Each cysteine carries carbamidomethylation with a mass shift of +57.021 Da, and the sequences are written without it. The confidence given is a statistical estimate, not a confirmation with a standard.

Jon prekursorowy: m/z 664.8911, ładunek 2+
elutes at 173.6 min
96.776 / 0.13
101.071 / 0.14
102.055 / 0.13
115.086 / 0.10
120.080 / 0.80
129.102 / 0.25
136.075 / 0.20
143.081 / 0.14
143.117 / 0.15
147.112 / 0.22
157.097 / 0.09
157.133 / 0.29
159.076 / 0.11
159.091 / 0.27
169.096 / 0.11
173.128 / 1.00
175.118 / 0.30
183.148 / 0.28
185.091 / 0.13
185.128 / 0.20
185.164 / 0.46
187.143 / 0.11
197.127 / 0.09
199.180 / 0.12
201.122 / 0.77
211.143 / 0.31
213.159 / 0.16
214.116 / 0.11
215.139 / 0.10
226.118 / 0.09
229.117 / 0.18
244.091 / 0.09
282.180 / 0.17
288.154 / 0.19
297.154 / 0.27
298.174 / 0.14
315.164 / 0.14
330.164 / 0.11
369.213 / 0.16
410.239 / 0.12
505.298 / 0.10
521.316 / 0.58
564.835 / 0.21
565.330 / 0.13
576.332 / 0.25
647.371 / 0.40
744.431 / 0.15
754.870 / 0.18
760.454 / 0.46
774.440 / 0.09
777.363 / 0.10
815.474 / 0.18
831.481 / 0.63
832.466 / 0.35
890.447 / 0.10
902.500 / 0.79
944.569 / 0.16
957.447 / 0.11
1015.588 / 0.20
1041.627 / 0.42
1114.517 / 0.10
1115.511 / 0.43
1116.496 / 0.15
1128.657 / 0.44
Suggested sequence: TVSPLALAASSAIK
Chance of being right: 99%
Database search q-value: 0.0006
Order taken from the database: T1-V2, S10-I13
Fragment assignments:
129.10 y1-H2O
147.11 y1
173.13 a2
201.12 b2
282.18 internal-PLA
288.15 b3
298.17 internal-SPL
369.21 internal-SPLA
505.30 y5
521.32 y11++
564.84 y12++
576.33 y6
647.37 y7
760.45 y8
831.48 y9
944.57 y10
1041.63 y11
1128.66 y12

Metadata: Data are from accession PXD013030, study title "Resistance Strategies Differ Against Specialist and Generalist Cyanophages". Sample conditions: organism: Synechococcus; treatment: cyanophage infection. The protein sample was treated with trypsin for digestion. The peptide ions were fragmented by HCD; the mass spectrometer was Q Exactive.